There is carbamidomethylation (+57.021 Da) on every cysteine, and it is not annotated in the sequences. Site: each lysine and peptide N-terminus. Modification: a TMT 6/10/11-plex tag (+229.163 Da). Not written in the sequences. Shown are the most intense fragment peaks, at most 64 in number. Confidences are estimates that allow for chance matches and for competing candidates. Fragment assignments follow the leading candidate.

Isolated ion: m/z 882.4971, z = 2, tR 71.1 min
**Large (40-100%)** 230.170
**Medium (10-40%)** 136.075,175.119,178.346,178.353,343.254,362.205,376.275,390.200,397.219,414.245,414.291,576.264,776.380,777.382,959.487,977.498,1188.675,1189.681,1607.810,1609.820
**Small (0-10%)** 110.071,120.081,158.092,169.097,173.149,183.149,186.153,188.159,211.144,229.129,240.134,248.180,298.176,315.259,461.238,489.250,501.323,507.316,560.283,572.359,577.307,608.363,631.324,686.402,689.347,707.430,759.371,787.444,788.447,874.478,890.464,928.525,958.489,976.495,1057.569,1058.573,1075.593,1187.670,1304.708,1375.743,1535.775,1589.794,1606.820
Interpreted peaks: 376.275 (y1 +K) | 507.316 (y2 +M) | 608.363 (y3 +T) | 707.430 (y4 +V) | 343.254 (b1 +L) | 414.291 (b2 +A) | 501.323 (b3 +S) | 572.359 (b4 +A) | 686.402 (b5 +N) | 928.525 (b7 +LE) | 1057.569 (b8 +E) | 315.259 (a1) | 230.170 (intact tag)
Interpretation: LASANLEEVTMK (very strong, 99%)
Elemental formula: C71[13C]8H136N16[15N]2O24S
Precursor error: -6.1 ppm
Intensity explained: 30%
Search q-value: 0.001
Observed mass: 1762.980 Da

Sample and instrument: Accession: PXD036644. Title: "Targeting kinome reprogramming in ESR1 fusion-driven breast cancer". Organisms in this study: Homo sapiens and Mus musculus. The study profiles proteome, phosphoproteome and enriched kinome of estrogen receptor-positive breast cancer patient-derived xenograft tumors, including ESR1 fusion-driven models, to find kinase reprogramming that could be targeted. Tumors were compared in multiplexed TMT experiments with deep fractionation and by targeted kinobead assays. Conditions of this sample: material: patient-derived xenograft tumor; clinical group: ER-positive breast cancer; fraction: 05. Enzyme used for proteolysis: trypsin. Spectra were recorded on LTQ Orbitrap using HCD fragmentation.